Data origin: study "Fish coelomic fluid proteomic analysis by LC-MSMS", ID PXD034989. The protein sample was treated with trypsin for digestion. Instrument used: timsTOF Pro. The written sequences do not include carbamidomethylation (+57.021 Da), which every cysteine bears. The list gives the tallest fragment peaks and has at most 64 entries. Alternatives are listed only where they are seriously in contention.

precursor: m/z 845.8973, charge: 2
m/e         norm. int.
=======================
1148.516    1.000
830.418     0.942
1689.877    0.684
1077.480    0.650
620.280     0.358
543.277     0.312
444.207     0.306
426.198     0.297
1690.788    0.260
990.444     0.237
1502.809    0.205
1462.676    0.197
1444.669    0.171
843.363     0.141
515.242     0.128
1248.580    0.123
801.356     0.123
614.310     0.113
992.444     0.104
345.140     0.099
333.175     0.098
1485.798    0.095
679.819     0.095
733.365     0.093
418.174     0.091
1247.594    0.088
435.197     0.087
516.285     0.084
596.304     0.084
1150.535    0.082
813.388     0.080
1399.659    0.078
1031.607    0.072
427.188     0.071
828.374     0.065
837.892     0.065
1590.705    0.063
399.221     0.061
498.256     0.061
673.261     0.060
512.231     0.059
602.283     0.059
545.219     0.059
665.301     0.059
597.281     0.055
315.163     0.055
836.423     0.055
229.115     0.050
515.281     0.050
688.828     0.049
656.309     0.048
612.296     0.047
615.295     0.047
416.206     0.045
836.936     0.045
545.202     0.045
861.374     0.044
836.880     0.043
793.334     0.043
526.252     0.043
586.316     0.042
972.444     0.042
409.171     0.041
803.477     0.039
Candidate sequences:
  VESQVASCPLGQQCK, confident
Chemical formula: C68H115N21O25S2
Monoisotopic mass: 1689.7814 Da
Precursor error: -0.8 ppm
Bond coverage: 9 of 14
Observed mass: 1689.780 Da
Assigned peaks: 229.12 (b2); 315.16 (internal SQV); 345.14 (internal ESQ); 418.17 (y3-NH3); 426.20 (b4-H2O); 435.20 (y3); 444.21 (b4); 515.28 (a5); 526.25 (b5-NH3); 543.28 (b5); 586.32 (a6); 596.30 (b6-H2O); 597.28 (b6-NH3); 614.31 (b6); 615.30 (y11-H2O^2+); 620.28 (y5); 679.82 (y12-NH3^2+); 733.37 (y6); 813.39 (y7-NH3); 830.42 (y7); 843.36 (b8-H2O); 861.37 (b8); 990.44 (y8); 1077.48 (y9); 1148.52 (y10); 1247.59 (y11); 1444.67 (y13-H2O); 1462.68 (y13); 1690.79 (precursor)